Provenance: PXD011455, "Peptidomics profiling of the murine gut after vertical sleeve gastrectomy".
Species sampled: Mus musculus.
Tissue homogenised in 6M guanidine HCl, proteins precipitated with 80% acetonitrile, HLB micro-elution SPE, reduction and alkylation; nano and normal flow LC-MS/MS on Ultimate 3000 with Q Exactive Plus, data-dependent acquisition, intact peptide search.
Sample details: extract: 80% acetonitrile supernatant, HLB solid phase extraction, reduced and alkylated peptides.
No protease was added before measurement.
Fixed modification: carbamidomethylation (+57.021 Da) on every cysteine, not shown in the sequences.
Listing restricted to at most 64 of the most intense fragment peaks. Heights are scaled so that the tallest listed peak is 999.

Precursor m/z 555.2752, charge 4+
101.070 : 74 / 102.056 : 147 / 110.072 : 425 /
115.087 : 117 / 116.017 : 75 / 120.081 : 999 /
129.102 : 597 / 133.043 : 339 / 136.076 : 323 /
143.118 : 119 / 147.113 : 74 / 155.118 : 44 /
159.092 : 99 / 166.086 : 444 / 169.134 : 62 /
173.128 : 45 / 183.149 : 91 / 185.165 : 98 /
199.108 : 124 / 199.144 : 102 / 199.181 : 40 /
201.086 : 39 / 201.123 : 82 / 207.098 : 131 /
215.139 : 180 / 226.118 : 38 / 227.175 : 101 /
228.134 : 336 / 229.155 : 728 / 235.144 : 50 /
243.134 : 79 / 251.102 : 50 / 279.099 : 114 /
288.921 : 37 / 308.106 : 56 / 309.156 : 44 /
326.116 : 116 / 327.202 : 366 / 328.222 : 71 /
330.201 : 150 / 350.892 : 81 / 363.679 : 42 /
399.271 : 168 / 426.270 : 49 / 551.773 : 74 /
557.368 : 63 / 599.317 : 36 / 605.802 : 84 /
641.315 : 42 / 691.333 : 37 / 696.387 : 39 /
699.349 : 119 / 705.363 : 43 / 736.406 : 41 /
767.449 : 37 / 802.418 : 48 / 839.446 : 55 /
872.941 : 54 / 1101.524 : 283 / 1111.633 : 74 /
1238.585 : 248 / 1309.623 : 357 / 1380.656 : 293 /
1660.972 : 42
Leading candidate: MLRHMGLFDHAAKIEAACF [99%]
Error: +3.2 ppm
Matched intensity: 41%
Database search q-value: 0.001
From protein: Isocitrate dehydrogenase [NAD] subunit alpha, mitochondrial (Idh3a, Q9D6R2)
Location: 314-332
Organism: Mus musculus
Ion assignments:
| m/z | ion |
|---|---|
| 102.056 | immonium E |
| 110.072 | immonium H |
| 120.081 | immonium F |
| 133.043 | immonium C(cam) |
| 166.086 | y1+ |
| 201.123 | b3++ |
| 308.106 | y2-H2O+ |
| 326.116 | y2+ |
| 363.679 | b6++ |
| 802.418 | b14-H2O++ |
| 839.446 | b7+ |
| 1101.524 | b9+ |
| 1238.585 | b10+ |
| 1309.623 | b11+ |
| 1380.656 | b12+ |